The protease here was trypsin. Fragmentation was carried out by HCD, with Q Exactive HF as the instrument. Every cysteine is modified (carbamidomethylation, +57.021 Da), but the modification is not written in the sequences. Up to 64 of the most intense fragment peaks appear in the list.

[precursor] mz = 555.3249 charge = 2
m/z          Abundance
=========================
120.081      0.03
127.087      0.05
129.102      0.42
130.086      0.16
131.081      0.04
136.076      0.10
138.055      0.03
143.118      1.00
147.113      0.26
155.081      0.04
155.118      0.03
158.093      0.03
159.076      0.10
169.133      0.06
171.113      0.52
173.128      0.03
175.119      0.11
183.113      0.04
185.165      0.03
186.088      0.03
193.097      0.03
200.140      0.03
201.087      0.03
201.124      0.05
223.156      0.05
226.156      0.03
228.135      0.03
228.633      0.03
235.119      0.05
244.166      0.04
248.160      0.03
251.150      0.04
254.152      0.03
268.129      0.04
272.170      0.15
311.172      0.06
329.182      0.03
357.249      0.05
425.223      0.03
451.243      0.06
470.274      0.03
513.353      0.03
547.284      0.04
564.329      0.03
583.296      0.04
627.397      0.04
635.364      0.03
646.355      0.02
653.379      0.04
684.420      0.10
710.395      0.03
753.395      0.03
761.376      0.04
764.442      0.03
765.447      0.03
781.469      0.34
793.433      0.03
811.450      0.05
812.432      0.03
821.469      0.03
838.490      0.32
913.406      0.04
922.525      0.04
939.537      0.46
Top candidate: AVTGPGNRPLK (confidence 99%)
Molecular formula: C48H84N16O14; Calculated mass: 1108.6353 Da; Matched intensity: 75%; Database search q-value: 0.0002
Interpreted peaks: int(GP-CO) (127.087); y1-H2O (129.102); y1-NH3 (130.086); int(TG-CO) (131.081); a2 (143.118); y1 (147.113); int(GP) (155.081); int(TG) (159.076); b2 (171.113); int(VT-CO) (173.128); int(VT-H2O) (183.113); int(VT) (201.124); a3 (244.166); b3-H2O (254.152); b4-H2O (311.172); b4 (329.182); y3 (357.249); int(PGNR) (425.223); y9^2 (470.274); y4 (513.353); y5 (627.397); int(PGNRPL) (635.364); y6 (684.420); b8 (753.395); y7-NH3 (764.442); y7 (781.469); y8-NH3 (821.469); y8 (838.490); y9 (939.537)